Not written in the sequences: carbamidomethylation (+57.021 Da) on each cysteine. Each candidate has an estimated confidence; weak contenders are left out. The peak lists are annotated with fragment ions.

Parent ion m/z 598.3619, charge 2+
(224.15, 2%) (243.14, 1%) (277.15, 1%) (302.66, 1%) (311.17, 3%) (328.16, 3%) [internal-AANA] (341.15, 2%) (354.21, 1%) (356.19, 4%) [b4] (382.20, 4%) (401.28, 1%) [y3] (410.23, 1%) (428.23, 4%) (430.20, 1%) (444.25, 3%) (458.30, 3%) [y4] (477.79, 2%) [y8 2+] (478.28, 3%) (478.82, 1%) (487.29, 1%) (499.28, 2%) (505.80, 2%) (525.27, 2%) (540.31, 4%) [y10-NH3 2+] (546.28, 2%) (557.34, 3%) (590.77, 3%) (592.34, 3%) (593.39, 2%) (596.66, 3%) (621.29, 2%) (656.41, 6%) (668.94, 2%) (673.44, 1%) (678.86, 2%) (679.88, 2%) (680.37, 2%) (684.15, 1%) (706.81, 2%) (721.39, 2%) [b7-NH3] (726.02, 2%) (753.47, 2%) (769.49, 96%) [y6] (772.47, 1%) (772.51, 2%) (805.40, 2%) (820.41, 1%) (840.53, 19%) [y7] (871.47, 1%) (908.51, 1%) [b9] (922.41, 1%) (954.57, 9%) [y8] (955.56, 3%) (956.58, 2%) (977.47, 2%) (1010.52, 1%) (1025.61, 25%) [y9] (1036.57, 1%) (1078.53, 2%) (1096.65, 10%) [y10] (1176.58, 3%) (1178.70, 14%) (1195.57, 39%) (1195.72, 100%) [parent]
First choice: VAANAPK[hydroxyisobutyryl]GILR
Posterior probability: 0.90
Next best: none close
Mods: hydroxyisobutyrylation on K7 | Elemental formula: C53H94N16O15 | Monoisotopic mass: 1194.7085 Da | Mass error: +0.7 ppm | Explained intensity: 65% | Bond coverage: 8 of 10 | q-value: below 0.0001

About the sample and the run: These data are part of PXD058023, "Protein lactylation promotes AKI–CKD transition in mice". The origin of the sample is Mus musculus. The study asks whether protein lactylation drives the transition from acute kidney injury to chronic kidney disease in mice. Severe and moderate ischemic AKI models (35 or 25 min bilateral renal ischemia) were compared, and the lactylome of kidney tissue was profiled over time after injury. Sample conditions: material: kidney. For digestion, trypsin was used. Measured on timsTOF Pro. Fragments with a clear isotope pattern were recalculated as singly charged ions.